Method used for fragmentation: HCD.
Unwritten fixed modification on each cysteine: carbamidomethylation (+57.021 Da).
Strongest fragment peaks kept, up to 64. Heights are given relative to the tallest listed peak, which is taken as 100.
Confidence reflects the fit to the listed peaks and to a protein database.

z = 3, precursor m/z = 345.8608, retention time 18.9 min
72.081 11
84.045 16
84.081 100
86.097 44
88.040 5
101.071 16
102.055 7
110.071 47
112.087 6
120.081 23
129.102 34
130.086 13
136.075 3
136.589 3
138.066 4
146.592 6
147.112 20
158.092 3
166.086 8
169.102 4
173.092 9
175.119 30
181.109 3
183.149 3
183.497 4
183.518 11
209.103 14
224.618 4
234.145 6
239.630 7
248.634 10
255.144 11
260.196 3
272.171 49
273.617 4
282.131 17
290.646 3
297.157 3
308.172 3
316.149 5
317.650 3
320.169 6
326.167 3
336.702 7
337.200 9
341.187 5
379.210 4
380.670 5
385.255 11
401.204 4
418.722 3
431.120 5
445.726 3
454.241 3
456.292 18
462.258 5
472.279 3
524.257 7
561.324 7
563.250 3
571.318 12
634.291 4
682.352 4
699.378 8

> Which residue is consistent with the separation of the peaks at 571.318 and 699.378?
The separation is 128.060, consistent with glutamine (Q) at residue mass 128.059.

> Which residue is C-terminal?
It is arginine (R).

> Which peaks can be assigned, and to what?
175.119 -> y1 +R; 272.171 -> y2 +P; 136.589 -> y2(2+); 385.255 -> y3 +L; 456.292 -> y4 +A; 571.318 -> y5 +D; 699.378 -> y6 +Q; 418.722 -> y7(2+) +H; 454.241 -> y8(2+) +A; 337.200 -> b3 +KAH; 169.102 -> b3(2+); 290.646 -> b5(2+) +QD; 326.167 -> b6(2+) +A; 158.092 -> y1-NH3; 255.144 -> y2-NH3; 682.352 -> y6-NH3; 341.187 -> y6-H2O(2+); 445.726 -> y8-NH3(2+); 320.169 -> b3-NH3; 224.618 -> b4-NH3(2+); 282.131 -> b5-NH3(2+); 634.291 -> b6-NH3; 317.650 -> b6-NH3(2+); 181.109 -> internal AH-CO; 209.103 -> internal AH; 84.045 -> imm. Q-NH3; 84.081 -> imm. K-NH3; 86.097 -> imm. L/I; 88.040 -> imm. D; 101.071 -> imm. Q; 110.071 -> imm. H; 112.087 -> imm. R-NH3

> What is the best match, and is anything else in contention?
KAHQDALPR (confidence 0.99)

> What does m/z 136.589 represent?
The m/z 136.589 peak is y2(2+), meaning the last 2 residues (PR), charge 2+.

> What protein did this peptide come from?
Carnitine O-acetyltransferase (CRAT, P43155), residues 29 to 37.

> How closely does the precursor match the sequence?
The calculated m/z equals 345.8613; accordingly, the error equals -1.5 ppm.

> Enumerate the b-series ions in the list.
b3, b5 and b6.